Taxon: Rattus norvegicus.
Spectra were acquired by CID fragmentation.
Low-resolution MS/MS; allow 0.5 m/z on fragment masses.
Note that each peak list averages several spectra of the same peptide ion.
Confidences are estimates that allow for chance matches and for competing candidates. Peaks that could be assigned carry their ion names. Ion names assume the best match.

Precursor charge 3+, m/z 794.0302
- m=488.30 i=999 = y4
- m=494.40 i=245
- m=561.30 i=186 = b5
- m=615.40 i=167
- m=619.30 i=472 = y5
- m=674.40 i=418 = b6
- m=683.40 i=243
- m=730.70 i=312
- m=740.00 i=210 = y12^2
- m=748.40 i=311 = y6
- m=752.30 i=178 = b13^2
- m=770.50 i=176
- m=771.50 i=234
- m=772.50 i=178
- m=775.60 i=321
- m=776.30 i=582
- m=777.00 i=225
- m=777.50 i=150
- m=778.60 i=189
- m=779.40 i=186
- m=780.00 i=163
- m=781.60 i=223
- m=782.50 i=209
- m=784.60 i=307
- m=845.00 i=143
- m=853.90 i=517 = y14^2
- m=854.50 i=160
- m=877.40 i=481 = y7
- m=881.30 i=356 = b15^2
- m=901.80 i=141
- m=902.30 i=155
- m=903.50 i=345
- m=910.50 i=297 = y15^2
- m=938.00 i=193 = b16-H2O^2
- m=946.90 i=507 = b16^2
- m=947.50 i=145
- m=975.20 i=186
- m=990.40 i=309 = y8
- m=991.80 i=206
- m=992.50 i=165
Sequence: GDPQYLLDSNTWIEEMPSER (very likely, 90%)
Monoisotopic mass: 2379.0689 Da
Intensity explained: 49%
Backbone bonds with an ion: 8 of 19
Protein: Complement C4 (C4, P08649)
Position in protein: 1690-1709
Protein's organism: Rattus norvegicus